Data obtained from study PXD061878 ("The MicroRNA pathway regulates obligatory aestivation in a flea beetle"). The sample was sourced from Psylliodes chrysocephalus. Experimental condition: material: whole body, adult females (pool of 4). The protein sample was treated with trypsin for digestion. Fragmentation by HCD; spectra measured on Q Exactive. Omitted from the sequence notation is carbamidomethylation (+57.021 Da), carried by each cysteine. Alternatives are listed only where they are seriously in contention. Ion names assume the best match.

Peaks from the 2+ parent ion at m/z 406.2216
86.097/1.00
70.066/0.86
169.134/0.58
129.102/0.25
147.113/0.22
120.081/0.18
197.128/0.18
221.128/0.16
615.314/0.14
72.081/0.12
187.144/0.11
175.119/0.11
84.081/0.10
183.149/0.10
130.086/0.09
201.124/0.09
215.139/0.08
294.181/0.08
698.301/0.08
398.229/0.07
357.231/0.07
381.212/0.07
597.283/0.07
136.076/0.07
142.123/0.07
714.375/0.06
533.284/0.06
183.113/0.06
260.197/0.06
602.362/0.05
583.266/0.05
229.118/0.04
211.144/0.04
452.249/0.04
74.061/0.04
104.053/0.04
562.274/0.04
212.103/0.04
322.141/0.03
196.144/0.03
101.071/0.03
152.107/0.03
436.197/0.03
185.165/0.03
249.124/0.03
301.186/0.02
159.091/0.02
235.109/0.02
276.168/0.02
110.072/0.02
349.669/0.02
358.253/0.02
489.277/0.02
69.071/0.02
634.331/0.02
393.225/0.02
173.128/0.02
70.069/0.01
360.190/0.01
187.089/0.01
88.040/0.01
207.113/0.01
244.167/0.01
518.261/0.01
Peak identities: imm P = 70.066; imm V = 72.081; imm K-NH3 = 84.081; imm F = 120.081; y1-H2O = 129.102; y1-NH3 = 130.086; imm Y = 136.076; y1 = 147.113; a2 = 169.134; b2 = 197.128; int. YA-CO = 207.113; int. YA = 235.109; y2 = 294.181; int. YAS = 322.141; b3 = 360.190; y3 = 381.212; y4 = 452.249; b5 = 518.261; y5 = 615.314; y6 = 714.375
Sequence: PVYASFK, 99%
Mods: none
Matched intensity: 51%
Bond coverage: 6 of 6
Source protein: Mitochondrial-processing peptidase subunit alpha (PSYICH_LOCUS11968, A0A9P0D623)
Protein positions: 64-70
Species: Psylliodes chrysocephalus
Measured neutral mass: 810.429 Da